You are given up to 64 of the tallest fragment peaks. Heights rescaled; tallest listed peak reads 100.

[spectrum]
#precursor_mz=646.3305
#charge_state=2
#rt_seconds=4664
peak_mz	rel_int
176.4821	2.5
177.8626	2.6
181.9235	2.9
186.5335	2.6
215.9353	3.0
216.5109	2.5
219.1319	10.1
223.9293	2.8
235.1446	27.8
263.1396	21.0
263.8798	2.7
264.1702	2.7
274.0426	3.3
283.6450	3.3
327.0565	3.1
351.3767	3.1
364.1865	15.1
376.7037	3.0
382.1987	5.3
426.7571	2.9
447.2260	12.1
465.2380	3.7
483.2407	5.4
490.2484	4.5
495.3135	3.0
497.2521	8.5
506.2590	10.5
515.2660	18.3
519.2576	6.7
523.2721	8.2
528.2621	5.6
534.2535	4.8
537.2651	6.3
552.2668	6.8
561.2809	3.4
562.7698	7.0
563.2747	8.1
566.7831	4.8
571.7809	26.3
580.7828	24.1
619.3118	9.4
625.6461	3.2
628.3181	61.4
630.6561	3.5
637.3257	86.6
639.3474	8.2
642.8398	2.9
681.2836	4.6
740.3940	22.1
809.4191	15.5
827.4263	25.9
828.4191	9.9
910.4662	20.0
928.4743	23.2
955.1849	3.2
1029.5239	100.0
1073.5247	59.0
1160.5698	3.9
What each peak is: y2 = 219.1319, a2 = 235.1446, b2 = 263.1396, b3 = 364.1865, y3 = 382.1987, b4-H2O = 447.2260, b4 = 465.2380, y4 = 483.2407, y9-H2O++ = 506.2590, y9++ = 515.2660, b9-H2O++ = 528.2621, b5-H2O = 534.2535, b9++ = 537.2651, b5 = 552.2668, b10-H2O++ = 571.7809, b10++ = 580.7828, precursor-H2O++ = 637.3257, y5 = 639.3474, y6 = 740.3940, b7 = 809.4191, y7 = 827.4263, b8 = 910.4662, y8 = 928.4743, y9 = 1029.5239, b9 = 1073.5247, b10 = 1160.5698
Possible peptides:
  YVTTSTRTYSL, high, 99%
Mods: none | Molecular formula: C57H90N14O20 | Calculated mass: 1290.6456 Da | Precursor error: +0.7 ppm | Matched intensity: 74% | Bonds covered: 9 of 10 | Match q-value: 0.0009 | Protein's organism: Homo sapiens | Measured neutral mass: 1290.646 Da | Order not shown by the fragments: Y1-V2

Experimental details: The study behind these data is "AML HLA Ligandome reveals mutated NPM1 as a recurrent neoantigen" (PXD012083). Species: Homo sapiens. Recorded for this sample: material: peripheral blood mononuclear cells; clinical group: acute myeloid leukemia; extract: HLA-bound peptides (immunoprecipitation). Measurement was carried out with no protease digestion. For these spectra the fragmentation method was CID.